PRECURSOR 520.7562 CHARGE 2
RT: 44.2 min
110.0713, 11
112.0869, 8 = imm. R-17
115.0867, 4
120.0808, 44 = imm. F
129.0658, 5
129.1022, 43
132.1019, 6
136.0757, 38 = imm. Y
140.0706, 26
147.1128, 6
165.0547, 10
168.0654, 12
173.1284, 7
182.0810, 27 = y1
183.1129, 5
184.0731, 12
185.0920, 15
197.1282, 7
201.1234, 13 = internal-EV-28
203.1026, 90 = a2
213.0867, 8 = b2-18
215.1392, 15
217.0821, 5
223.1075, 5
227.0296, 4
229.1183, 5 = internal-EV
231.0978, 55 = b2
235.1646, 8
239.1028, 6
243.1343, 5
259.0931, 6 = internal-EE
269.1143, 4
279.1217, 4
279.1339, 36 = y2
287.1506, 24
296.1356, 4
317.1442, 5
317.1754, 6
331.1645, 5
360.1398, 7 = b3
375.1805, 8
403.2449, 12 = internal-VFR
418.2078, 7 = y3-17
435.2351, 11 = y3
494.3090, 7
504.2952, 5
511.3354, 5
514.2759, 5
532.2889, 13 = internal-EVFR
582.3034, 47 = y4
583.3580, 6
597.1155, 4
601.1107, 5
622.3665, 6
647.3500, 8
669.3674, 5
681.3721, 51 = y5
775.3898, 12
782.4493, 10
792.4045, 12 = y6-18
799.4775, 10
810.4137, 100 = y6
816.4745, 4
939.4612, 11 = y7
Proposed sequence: TEEVFRPY (99%)
PTMs: none
Formula: C48H69N11O15
Calculated monoisotopic mass: 1039.4975 Da
Precursor mass error: +0.4 ppm
Bonds covered: 7 of 7
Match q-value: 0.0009
Source protein: DNA-dependent protein kinase catalytic subunit (PRKDC, P78527)
Location: 2153-2160
Protein's organism: Homo sapiens
Observed mass: 1039.498 Da
Order not fixed by the main ion series: none

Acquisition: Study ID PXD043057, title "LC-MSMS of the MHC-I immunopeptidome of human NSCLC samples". The sample was prepared from Homo sapiens. Experimental condition: material: lung tumor tissue; clinical group: non-small cell lung carcinoma; extract: MHC class I immunoprecipitation (W6/32), eluted peptides. Enzyme: none (no digestion step). MS used: orbitrap.